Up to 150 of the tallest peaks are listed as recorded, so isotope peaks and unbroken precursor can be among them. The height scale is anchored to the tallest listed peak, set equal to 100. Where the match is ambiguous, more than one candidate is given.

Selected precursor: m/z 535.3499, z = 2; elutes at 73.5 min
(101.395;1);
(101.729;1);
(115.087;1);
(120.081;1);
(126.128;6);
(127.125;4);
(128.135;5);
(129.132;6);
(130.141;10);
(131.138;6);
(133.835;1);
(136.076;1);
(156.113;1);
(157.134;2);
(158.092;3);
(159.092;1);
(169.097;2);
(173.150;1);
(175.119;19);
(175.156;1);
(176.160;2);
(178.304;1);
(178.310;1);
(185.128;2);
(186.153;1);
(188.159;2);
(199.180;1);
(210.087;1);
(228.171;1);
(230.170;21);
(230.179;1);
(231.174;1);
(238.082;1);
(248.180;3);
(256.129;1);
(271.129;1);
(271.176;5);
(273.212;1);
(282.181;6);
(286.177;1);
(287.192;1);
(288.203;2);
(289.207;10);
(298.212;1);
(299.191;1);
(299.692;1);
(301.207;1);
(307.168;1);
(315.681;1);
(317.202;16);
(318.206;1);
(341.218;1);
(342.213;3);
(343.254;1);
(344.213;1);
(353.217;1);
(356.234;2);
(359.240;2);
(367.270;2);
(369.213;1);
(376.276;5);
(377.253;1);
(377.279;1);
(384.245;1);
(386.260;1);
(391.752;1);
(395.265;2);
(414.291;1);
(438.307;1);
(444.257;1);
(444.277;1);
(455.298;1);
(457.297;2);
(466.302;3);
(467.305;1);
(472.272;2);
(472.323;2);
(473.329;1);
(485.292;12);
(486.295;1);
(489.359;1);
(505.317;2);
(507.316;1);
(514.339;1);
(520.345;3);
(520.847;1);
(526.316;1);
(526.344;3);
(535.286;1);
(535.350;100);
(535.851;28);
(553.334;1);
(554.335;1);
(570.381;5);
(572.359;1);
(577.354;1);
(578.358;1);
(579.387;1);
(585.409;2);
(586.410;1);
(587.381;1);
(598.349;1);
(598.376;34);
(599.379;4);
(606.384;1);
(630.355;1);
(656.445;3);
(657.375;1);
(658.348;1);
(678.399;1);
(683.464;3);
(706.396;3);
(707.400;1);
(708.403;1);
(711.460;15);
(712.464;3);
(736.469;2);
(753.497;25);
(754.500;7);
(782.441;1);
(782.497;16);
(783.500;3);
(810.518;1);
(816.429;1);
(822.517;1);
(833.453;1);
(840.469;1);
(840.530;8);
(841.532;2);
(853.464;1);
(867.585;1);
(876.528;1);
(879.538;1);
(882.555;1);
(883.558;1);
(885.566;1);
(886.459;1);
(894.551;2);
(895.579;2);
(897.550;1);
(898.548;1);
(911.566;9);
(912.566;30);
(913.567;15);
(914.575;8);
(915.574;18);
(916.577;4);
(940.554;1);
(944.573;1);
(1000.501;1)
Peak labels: 175.119 y1, 288.203 y2, 359.240 y3, 472.323 y4, 585.409 y5, 656.445 y6, 753.497 y7, 377.253 y7++, 317.202 b1, 485.292 b3, 598.376 b4, 711.460 b5, 782.497 b6, 895.579 b7, 158.092 y1-NH3, 271.176 y2-NH3, 342.213 y3-NH3, 455.298 y4-NH3, 736.469 y7-NH3, 289.207 a1, 386.260 a2, 457.297 a3, 570.381 a4, 683.464 a5, 754.500 a6, 867.585 a7, 526.344 p-H2O++, 535.350 p++, 157.134 internal AL-CO, 169.097 internal PA, 185.128 internal AL, 282.181 internal PAL, 298.212 internal ALI, 395.265 internal PALI, 466.302 internal PALIA, 579.387 internal PALIAL, 230.170 tag ion, 126.128 reporter ion, 127.125 reporter ion, 128.135 reporter ion, 129.132 reporter ion, 130.141 reporter ion, 131.138 reporter ion, 231.174 tag ion iso1, 318.206 b1 iso1, 467.305 internal PALIA iso1, 473.329 y4 iso1, 486.295 b3 iso1, 535.851 p++ iso1, 586.410 y5 iso1, 599.379 b4 iso1, 712.464 b5 iso1, 783.500 b6 iso1
ID: (+229.16)-SPALIALR
Est. probability: 0.99
Lower-ranked matches: none
Elemental formula: C46[13C]4H89N12[15N]O12; Explained intensity: 70%; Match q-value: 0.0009; Measured neutral mass: 1068.685 Da; Stretches of unproven order: none

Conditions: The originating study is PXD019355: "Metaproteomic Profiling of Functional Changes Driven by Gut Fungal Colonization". Material from Mus musculus was analysed. Experimental condition: material: jejunal tissue. Proteins were subjected to digestion with trypsin. Precursors were fragmented using HCD; instrument: Orbitrap Fusion Lumos.